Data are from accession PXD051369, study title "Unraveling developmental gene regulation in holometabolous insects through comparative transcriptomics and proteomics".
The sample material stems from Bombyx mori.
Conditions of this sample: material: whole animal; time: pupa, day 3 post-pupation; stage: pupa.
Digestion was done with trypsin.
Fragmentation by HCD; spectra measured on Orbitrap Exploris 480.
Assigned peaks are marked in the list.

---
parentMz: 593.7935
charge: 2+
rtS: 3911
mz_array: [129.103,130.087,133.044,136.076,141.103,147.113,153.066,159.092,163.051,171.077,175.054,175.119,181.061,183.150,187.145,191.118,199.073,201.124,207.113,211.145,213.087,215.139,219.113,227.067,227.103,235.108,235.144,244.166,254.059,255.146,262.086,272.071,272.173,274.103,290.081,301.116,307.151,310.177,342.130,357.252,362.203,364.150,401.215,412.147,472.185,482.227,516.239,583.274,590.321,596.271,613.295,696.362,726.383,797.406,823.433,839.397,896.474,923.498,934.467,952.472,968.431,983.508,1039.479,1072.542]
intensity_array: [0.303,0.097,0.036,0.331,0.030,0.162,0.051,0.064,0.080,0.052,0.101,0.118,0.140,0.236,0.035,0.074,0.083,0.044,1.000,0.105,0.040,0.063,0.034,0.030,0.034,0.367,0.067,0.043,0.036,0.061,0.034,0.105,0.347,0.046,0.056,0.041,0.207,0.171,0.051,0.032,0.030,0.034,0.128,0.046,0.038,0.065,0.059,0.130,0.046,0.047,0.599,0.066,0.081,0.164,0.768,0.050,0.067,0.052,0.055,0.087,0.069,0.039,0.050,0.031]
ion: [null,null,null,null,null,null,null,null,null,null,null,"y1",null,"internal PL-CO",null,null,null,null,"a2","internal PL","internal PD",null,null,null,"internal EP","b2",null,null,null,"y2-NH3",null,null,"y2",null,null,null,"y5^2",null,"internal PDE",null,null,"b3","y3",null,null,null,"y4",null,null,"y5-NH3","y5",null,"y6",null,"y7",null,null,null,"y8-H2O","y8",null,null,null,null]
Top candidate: SFEPLPDEPR
Assignment confidence: confident
Close rivals: -
Precursor error: +4.9 ppm
Intensity explained: 57%
Bonds covered: 8 of 9
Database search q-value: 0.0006
Protein's organism: Bombyx mori
Order not shown by the fragments: S1-F2